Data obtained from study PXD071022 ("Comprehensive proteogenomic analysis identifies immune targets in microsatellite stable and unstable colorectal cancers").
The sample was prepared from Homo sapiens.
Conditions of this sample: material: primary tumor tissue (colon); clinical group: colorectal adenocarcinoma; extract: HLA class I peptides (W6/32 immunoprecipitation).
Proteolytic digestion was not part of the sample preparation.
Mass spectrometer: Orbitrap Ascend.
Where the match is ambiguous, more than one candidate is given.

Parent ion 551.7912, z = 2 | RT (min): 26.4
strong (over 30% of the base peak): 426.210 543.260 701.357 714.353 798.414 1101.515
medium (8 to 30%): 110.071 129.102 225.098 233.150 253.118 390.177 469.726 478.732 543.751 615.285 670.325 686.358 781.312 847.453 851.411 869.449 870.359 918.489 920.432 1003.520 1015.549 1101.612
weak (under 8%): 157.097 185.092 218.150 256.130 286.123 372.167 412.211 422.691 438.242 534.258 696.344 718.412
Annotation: 218.150 (y2), 718.412 (y7), 847.453 (y8), 918.489 (y9), 1015.549 (y10), 185.092 (b2), 256.130 (b3), 157.097 (a2)
Candidate: SPAEQATTVKA - 90%
Modified residues: none; Precursor mass error: +1.1 ppm; Intensity explained: 10%; Cleavages seen: 5 of 10; Protein: Proline and serine-rich protein 3 (PROSER3, Q2NL68); Position in protein: 356-366
Further peaks fit a co-eluting peptide: QRDNTVHSF/2 at m/z 552.27, with 253.118 (y2), 390.177 (y3), 615.285 (b5), 714.353 (b6), 851.411 (b7)